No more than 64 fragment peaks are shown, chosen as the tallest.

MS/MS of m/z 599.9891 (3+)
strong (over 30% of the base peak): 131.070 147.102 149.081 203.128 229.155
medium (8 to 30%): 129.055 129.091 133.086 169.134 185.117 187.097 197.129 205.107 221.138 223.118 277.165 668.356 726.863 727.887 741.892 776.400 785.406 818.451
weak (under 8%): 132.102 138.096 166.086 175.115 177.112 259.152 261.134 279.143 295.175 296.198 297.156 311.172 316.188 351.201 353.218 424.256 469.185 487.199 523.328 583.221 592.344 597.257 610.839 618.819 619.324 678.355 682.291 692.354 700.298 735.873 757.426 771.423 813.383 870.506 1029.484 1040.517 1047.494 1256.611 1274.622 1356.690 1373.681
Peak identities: 132.10 is y1 | 169.13 is a2 | 197.13 is b2 | 229.16 is y2 | 296.20 is b3 | 311.17 is PVGG internal | 316.19 is y3 | 353.22 is b4 | 424.26 is PVGGL internal | 523.33 is b6 | 592.34 is b7-H2O | 610.84 is b12^2 | 668.36 is b13^2 | 741.89 is b14^2 | 757.43 is b8 | 776.40 is b15-H2O^2 | 785.41 is b15^2 | 870.51 is b9
Call: VPVGGLSFLVNHDFSPL
Probability: 99%
PTMs: none | Molecular formula: C85H128N20O23 | Matched intensity: 33% | Bonds covered: 11 of 16 | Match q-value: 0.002 | From protein: ER lumen protein-retaining receptor 2 (KDELR2, P33947) | Residues: 100-116 | Taxon: Homo sapiens | Precursor neutral mass: 1796.945 Da | Stretches of unproven order: V1-P2, G5-L6, S7-F8, V10-H12

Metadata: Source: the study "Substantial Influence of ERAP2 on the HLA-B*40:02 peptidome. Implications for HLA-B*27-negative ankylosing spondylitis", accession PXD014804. Biological source: Homo sapiens. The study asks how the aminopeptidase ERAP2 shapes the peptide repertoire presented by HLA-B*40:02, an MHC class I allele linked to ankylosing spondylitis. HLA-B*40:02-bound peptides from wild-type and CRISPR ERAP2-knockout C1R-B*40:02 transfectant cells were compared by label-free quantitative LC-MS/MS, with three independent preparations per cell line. Recorded for this sample: strain: HMy2.C1R transfected with HLA-B*40:02; material: B lymphoblastoid cells; extract: HLA class I-bound peptides (W6/32 immunoaffinity, acid elution). Measurement was carried out with no protease digestion. These are HCD spectra acquired on Q Exactive.